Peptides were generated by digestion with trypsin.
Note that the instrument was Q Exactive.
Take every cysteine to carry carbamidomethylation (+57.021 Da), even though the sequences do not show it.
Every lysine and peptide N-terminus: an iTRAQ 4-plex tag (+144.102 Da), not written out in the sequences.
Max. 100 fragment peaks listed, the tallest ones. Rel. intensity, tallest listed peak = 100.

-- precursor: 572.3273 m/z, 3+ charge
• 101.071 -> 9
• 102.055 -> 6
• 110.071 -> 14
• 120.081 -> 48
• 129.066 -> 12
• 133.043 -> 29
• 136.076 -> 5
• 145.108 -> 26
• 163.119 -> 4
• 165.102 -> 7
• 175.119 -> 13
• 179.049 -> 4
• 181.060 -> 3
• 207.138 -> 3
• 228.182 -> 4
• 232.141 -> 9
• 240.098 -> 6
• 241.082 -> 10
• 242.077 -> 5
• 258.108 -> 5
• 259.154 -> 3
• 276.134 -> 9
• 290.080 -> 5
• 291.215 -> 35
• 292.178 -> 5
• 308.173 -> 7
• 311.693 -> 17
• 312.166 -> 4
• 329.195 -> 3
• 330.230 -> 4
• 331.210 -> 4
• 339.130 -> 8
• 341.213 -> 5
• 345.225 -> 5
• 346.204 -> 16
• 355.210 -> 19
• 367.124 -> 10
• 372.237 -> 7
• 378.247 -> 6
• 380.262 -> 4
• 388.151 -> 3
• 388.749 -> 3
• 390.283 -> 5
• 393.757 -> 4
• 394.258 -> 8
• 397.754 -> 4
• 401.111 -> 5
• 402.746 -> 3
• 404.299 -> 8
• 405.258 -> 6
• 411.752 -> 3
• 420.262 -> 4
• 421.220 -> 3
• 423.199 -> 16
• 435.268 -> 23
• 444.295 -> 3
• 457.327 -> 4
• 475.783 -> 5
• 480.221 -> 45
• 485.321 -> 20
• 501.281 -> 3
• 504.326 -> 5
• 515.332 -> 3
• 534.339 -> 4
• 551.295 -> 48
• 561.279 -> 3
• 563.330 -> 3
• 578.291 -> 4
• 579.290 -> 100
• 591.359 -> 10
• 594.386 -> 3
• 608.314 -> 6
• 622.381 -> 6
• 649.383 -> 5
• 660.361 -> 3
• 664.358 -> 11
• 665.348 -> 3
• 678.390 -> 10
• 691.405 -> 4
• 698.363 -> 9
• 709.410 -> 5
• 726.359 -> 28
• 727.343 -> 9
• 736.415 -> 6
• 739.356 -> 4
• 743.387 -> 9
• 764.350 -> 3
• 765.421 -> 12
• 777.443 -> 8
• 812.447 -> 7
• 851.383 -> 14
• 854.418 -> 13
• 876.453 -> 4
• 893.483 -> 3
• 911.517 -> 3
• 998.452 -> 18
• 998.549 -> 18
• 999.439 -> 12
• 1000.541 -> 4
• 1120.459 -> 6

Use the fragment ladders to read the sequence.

Neutral precursor mass: 1713.960 Da, from m/z 572.3273 at charge 3+.

y series, C-terminal residue first, counted from water plus a proton (19.018):
y1 291.215: +272.197 = K(+144.10)
y2 378.247: +87.032 = S
y3 435.268: +57.021 = G
y4 534.339: +99.071 = V
y5 591.359: +57.020 = G
y6 678.390: +87.031 = S
y7 765.421: +87.031 = S
y8 893.483: +128.062 = Q
From the final y ion to the whole peptide (MH+): 821.48 = a gap of unknown composition

b series (read from the N-terminus; start 1.007, a proton):
b1 259.154: +258.147 = N with the terminal +144.10
b2 372.237: +113.083 = L/I
b3 485.321: +113.084 = L/I
b4 622.381: +137.060 = H
b5 709.410: +87.029 = S

Across the two ladders, b 709.410 to the complement of y 893.483: 113.08 = L/I

The match is NLLHSLQSSGVGSK (calculated mass 1713.962 Da). The masses do not tell L from I, so that choice is not read from the ladders.

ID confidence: firm, 99%
Annotated peaks:
ion	m/z
y1	291.215
intact tag	145.108
y3	435.268
b3	485.321
b5++	355.210
b4++	311.693
b5-H2O++	346.204
imm(H)	110.071
y7	765.421
y5	591.359
y6	678.390
imm(Q)	101.071
b2	372.237
y2	378.247
b4	622.381
b5	709.410
b7++	475.783
a3	457.327
y4	534.339
b5-H2O	691.405
y8-NH3	876.453
b12-H2O++	660.361
b1	259.154
b6++	411.752
y8	893.483
a4	594.386
b6-H2O++	402.746